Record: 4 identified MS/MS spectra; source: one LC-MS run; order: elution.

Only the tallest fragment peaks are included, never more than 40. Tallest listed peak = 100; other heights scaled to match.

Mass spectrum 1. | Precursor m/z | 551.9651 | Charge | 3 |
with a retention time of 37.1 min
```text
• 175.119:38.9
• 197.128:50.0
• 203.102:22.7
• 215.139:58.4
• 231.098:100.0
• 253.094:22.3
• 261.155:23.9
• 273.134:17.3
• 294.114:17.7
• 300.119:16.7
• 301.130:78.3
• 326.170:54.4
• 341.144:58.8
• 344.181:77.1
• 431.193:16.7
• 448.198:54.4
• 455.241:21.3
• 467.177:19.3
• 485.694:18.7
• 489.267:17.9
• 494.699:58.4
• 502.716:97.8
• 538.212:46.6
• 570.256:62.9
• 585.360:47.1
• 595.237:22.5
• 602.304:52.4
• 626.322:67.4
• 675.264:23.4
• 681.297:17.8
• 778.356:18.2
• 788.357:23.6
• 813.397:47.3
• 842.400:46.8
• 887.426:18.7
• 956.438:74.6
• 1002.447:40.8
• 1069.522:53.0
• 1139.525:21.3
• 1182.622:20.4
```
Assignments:
  326.170 int(LTE-H2O)
  344.181 int(LTE)
  455.241 b_4-NH3
  489.267 y_4
  585.360 b_5
  626.322 y_5
  842.400 y_7
  956.438 y_8
  1069.522 y_9
  1182.622 y_10
Candidate: KLTEIINTDHENVK (very likely, 90%)
Backbone bonds with an ion: 6 of 13; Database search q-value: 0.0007

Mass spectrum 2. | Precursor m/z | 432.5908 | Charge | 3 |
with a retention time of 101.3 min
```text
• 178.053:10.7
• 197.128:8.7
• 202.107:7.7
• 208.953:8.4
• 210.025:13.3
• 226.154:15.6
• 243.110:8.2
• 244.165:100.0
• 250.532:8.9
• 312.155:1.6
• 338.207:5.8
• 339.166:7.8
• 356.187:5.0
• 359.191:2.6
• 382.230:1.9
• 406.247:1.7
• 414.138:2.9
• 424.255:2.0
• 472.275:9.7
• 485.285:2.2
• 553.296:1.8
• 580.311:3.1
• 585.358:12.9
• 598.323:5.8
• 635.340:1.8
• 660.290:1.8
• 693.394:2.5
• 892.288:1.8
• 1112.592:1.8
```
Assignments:
  226.154 y_2-H2O
  243.110 int(QN)
  244.165 y_2
  338.207 b_3-H2O
  359.191 y_3
  472.275 y_4
  580.311 b_5-H2O
  585.358 y_5
  598.323 b_5
  693.394 b_6-H2O
Candidate: ELLQNLILDPK (near certain, 99%)
Backbone bonds with an ion: 5 of 10; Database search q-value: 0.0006; Species: Salmo salar

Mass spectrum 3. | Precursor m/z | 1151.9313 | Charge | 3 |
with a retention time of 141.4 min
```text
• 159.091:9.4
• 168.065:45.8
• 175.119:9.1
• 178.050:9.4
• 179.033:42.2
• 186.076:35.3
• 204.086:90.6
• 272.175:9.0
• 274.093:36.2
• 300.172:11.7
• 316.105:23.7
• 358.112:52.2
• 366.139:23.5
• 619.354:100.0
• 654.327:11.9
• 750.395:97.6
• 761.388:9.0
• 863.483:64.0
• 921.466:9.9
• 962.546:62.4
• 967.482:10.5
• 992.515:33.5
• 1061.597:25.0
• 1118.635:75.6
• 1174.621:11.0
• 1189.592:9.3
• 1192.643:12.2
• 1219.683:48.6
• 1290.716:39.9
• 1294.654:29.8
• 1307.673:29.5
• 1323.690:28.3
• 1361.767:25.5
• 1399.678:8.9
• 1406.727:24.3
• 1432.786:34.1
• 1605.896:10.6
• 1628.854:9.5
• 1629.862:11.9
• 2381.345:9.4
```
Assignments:
  175.119 y_1
  619.354 y_5
  654.327 b_13++
  750.395 y_6
  761.388 b_15++
  863.483 y_7
  921.466 b_9
  962.546 y_8
  992.515 b_10
  1061.597 y_9
  1118.635 y_10
  1174.621 b_12-H2O
  1192.643 b_12
  1219.683 y_11
  1290.716 y_12
  1307.673 b_13
  1361.767 y_13
  1406.727 b_14
  1432.786 y_14
Candidate: VAVSEVAHQASLDVDEAGATAAAATGVVLMPLSFR (near certain, 99%)
Backbone bonds with an ion: 17 of 34; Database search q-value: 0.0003; Species: Salmo salar

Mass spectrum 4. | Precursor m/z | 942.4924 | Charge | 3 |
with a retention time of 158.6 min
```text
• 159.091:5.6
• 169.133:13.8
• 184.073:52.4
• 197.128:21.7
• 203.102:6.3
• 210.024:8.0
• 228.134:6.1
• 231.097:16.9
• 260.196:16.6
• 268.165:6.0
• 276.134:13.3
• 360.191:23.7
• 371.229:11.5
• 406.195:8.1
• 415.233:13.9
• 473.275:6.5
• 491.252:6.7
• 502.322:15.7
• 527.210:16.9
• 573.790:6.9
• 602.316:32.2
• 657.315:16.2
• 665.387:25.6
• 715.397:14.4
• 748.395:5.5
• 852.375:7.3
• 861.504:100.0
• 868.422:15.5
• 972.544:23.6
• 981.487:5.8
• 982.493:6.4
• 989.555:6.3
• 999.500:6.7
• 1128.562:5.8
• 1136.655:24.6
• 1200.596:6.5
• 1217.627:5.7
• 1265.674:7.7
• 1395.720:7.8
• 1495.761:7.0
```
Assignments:
  169.133 int(PV-CO)
  197.128 int(PV)
  203.102 int(TE-CO)
  228.134 int(NI)
  231.097 int(TE)
  260.196 y_2
  276.134 int(FQ)
  360.191 int(PVY)
  371.229 y_3-H2O
  406.195 int(YLE)
  473.275 int(PVYL)
  502.322 y_4
  527.210 b_5-NH3
  602.316 int(PVYLE)
  657.315 b_6
  665.387 y_5
  715.397 int(PVYLEL)
  748.395 y_12++
  861.504 y_7
  868.422 b_8-H2O
  972.544 y_8-NH3
  981.487 b_9-H2O
  982.493 b_9-NH3
  989.555 y_8
  999.500 b_9
  1128.562 b_10-H2O
  1136.655 y_9
  1200.596 b_11-NH3
  1217.627 b_11
  1265.674 y_10
  1495.761 y_12
Candidate: LSDNNIQTIFAITEEFQPVYLELK (very likely, 90%)
Backbone bonds with an ion: 11 of 23; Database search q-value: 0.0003; Species: Salmo salar

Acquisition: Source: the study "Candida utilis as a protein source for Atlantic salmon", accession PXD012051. Organism(s): Salmo salar. Recorded for this sample: material: blood plasma. Enzyme used for proteolysis: trypsin. Instrument: Q Exactive.